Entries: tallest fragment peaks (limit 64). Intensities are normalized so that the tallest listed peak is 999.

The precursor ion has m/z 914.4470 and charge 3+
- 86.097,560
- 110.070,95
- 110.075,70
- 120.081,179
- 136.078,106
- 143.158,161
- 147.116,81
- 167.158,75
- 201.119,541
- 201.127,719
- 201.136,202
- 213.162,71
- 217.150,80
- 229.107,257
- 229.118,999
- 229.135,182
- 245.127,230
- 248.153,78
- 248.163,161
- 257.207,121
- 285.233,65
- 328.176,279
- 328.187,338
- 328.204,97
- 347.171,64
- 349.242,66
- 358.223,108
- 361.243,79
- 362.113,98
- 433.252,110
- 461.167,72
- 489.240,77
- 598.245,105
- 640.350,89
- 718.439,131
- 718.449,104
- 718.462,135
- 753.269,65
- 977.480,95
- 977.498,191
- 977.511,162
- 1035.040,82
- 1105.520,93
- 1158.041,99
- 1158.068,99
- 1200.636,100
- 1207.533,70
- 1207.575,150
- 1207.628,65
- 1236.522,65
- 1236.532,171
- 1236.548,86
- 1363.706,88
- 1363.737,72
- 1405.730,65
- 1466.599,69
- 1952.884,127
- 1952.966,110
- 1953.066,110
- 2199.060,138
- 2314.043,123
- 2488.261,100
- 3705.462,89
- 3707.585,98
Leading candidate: DLVVDMDPFFQAYHDVMPFLITK [highly likely]
Modified residues: none
Explained intensity: 44%
Bonds covered: 9 of 22
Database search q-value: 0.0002
Assignments: 86.10 -> imm L/I; 110.07 -> imm H; 120.08 -> imm F; 136.08 -> imm Y; 201.13 -> a2; 229.12 -> b2; 245.13 -> internal-PF; 248.16 -> y2; 328.19 -> b3; 347.17 -> internal-FQA; 361.24 -> y3; 461.17 -> internal-VDMD; 718.45 -> y6; 977.50 -> y16 2+; 1158.04 -> y19 2+; 1200.64 -> y10; 1207.58 -> y20 2+; 1363.71 -> y11

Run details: The sample material stems from Streptomyces globisporus. Streptomyces isolates from the rhizosphere of wild medicinal plants are screened for novel bioactive compounds, with shotgun proteomics used to support discovery and characterization. Isolates were grown in ISP-4 broth for three days and their intracellular proteins were profiled. Experimental condition: material: mycelium; setting: rhizosphere isolate of wild medicinal plants; medium: ISP-4 broth; time: 3 days growth; extract: intracellular proteins, tryptic digest. The digesting enzyme was trypsin. Source instrument: TripleTOF 5600.